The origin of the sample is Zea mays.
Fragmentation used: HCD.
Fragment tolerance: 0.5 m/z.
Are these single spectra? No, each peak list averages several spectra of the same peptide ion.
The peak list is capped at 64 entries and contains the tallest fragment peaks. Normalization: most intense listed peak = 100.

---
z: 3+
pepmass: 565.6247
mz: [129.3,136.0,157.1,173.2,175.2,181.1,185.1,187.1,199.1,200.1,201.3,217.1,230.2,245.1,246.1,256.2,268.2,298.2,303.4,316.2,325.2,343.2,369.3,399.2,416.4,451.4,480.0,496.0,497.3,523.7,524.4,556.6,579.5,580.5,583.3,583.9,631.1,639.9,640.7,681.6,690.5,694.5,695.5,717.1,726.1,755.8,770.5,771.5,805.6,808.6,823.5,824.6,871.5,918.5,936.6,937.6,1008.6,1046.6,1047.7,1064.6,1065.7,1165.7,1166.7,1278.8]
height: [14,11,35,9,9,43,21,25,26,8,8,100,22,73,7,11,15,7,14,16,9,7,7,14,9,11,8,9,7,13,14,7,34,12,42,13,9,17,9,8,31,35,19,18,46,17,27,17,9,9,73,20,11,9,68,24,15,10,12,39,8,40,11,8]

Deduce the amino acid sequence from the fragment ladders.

The precursor, m/z 565.6247 with charge state 3+, has neutral mass 1693.852 Da.

Start at 19.018 (water plus a proton) and follow the y series from the C-terminus:
y2 303.4: +284.4 = possibly F + H, or H + M(+15.99), or K/Q + R
y3 416.4: +113.0 = L/I
y4 579.5: +163.1 = Y
y5 694.5: +115.0 = D
y6 823.5: +129.0 = E
y7 936.6: +113.1 = L/I
y8 1064.6: +128.0 = K/Q
y9 1165.7: +101.1 = T
y10 1278.8: +113.1 = L/I
From the final y ion to the whole peptide (MH+): 416.1 = a stretch that the mass alone does not identify

b ladder, starting at 1.007 for a proton, read from the N-terminus:
b2 245.1: +244.1 = possibly D + E, or F + P, or L/I + M, or M(+15.99) + P
b3 316.2: +71.1 = A

From b 316.2, y 1278.8 and the neutral mass: 100.9 = T

That gives [244.1 Da]ATLT(K/Q)LEDYL[284.4 Da]; these steps do not settle the rest. L = Leu or Ile.

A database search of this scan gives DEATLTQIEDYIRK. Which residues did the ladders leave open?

- DE: calculated 244.070, observed 244.1
- RK: calculated 284.196, observed 284.4
Peptide mass: 1693.852 Da (calculated).

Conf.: 99%
Peak annotations:
m/z 136.0: imm Y
m/z 217.1: a_2
m/z 245.1: b_2
m/z 298.2: b_3-H2O
m/z 303.4: y_2
m/z 316.2: b_3
m/z 399.2: b_4-H2O
m/z 416.4: y_3
m/z 579.5: y_4
m/z 580.5: y_4 M+1
m/z 583.3: y_9++
m/z 639.9: y_10++
m/z 681.6: y_11-H2O++
m/z 690.5: y_11++
m/z 694.5: y_5
m/z 695.5: y_5 M+1
m/z 717.1: y_12-H2O++
m/z 726.1: y_12++
m/z 805.6: y_6-H2O
m/z 823.5: y_6
m/z 824.6: y_6 M+1
m/z 936.6: y_7
m/z 937.6: y_7 M+1
m/z 1047.7: y_8-NH3
m/z 1064.6: y_8
m/z 1065.7: y_8 M+1
m/z 1165.7: y_9
m/z 1166.7: y_9 M+1
m/z 1278.8: y_10